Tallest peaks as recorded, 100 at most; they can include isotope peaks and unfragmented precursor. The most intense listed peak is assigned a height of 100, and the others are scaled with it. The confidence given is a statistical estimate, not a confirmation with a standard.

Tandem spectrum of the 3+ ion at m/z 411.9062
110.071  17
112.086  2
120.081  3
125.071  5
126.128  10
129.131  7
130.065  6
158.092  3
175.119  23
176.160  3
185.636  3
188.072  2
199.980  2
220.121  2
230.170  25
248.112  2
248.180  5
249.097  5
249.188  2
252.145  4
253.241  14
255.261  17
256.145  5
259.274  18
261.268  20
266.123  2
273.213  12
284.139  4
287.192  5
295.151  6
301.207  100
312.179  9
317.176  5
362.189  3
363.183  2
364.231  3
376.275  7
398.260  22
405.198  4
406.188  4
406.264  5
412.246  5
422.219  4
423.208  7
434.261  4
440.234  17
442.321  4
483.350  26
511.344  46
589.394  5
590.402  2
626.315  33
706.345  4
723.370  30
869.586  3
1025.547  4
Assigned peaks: 175.119 [y1 +R] | 312.179 [y2 +H] | 440.234 [y3 +Q] | 626.315 [y4 +W] | 723.370 [y5 +P] | 362.189 [y5²⁺] | 301.207 [b1 +[TMT6plex]-A] | 398.260 [b2 +P] | 511.344 [b3 +L] | 158.092 [y1-NH3] | 295.151 [y2-NH3] | 423.208 [y3-NH3] | 706.345 [y5-NH3] | 273.213 [a1] | 483.350 [a3] | 256.145 [int. PW-CO] | 266.123 [int. QH] | 284.139 [int. PW] | 110.071 [immonium H] | 112.086 [immonium R-NH3] | 230.170 [intact tag] | 126.128 [reporter ion] | 129.131 [reporter ion]
First choice: [TMT6plex]-APLPWQHR
How sure: 0.99
PTMs: a TMT 6/10/11-plex tag on the N-terminus | Monoisotopic mass: 1232.6981 Da | Error: -1.1 ppm | Cleavages seen: 7 of 7 | Protein: Basement membrane-specific heparan sulfate proteoglycan core protein (Hspg2, Q05793) | Location: 2571-2578 | Species: Mus musculus

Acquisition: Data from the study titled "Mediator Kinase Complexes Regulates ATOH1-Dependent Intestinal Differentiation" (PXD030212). Sample: Mus musculus. The study asks how the Mediator kinases CDK8 and CDK19 control intestinal secretory cell differentiation. Mouse small intestinal organoids lacking both kinases were compared with wild-type organoids by phospho-proteomics, and Mediator and SWI/SNF interactors were identified by immunoprecipitation (MED1, MED12, ARID1A, IgG controls). The one deposited run is a TMT-multiplexed mix of conditions. Organoids lysed in NTEN buffer with protease/phosphatase inhibitors; immunoprecipitation with MED1, MED12, ARID1A or IgG on Protein A/G Dynabeads; TMT isobaric labelling; MS2 acquisition on Orbitrap Exploris 480. Recorded for this sample: material: small intestinal organoids. The enzyme used for digestion was trypsin. Instrument used: Orbitrap Exploris 480.